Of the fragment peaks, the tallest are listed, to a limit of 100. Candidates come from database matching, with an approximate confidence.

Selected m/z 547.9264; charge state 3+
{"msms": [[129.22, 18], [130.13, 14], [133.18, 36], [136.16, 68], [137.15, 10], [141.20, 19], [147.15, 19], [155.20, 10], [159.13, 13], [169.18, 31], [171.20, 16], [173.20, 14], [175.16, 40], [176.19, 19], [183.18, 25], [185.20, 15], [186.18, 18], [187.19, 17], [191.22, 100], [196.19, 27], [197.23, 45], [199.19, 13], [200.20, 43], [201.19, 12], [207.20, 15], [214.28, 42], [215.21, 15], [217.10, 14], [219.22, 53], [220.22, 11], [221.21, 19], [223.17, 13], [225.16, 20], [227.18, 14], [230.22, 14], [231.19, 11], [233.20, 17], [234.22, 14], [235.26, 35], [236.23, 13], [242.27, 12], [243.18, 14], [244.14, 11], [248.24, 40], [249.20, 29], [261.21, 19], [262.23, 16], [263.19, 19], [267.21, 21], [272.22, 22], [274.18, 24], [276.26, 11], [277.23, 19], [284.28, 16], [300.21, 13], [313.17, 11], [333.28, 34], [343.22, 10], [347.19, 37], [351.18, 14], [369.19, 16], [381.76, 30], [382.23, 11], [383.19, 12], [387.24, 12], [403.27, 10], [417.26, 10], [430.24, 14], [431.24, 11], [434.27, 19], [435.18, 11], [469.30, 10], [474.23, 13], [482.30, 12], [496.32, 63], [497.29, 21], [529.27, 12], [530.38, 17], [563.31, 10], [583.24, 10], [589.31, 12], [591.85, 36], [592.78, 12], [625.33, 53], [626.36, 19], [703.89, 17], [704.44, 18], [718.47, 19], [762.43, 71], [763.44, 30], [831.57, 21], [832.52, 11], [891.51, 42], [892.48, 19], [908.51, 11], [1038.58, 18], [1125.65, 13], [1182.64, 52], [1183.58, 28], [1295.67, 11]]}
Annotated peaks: immonium Y at 136.16, y1+ at 175.16, a2+ at 191.22, b2+ at 219.22, y2+ at 276.26, y3+ at 333.28, b3+ at 347.19, y6++ at 381.76, y4+ at 496.32, y4+ iso1 at 497.29, y9++ at 563.31, y10++ at 591.85, y5+ at 625.33, y5+ iso1 at 626.36, y6+ at 762.43, y6+ iso1 at 763.44, y7+ at 891.51, y7+ iso1 at 892.48, y8+ at 1038.58, y9+ at 1125.65, y10+ at 1182.64, y10+ iso1 at 1183.58, y11+ at 1295.67
Likeliest peptide: FAQIGSFEHEYGTR, probability 99%
Mods: none | Elemental formula: C74H104N20O23 | Theoretical neutral mass: 1640.7583 Da | Cleavages seen: 12 of 13 | Protein: Hrp65 protein isoform X1 (726178, A0A7M7M5V9) | Position in protein: 334-347 | Species: Apis mellifera | Neutral mass: 1640.757 Da

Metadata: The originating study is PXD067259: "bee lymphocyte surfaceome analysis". The sample material stems from Apis mellifera. Hemolymph hemocytes pelleted, washed with EDTA-DPBS or EDTA-ABC, cell-surface shaving with trypsin 1 h at 37°C, supernatant further digested 16 h, Omix tip cleanup; nano LC (uPAC column) on Orbitrap Exploris 240, 60 min DDA shotgun. Conditions of this sample: material: hemocytes; extract: cell-surface tryptic shaving peptides. Enzymatic digestion was performed using trypsin. Spectra were recorded on Orbitrap Exploris 240 using HCD fragmentation. Fragments were measured at unit resolution, so match them within 0.5 m/z.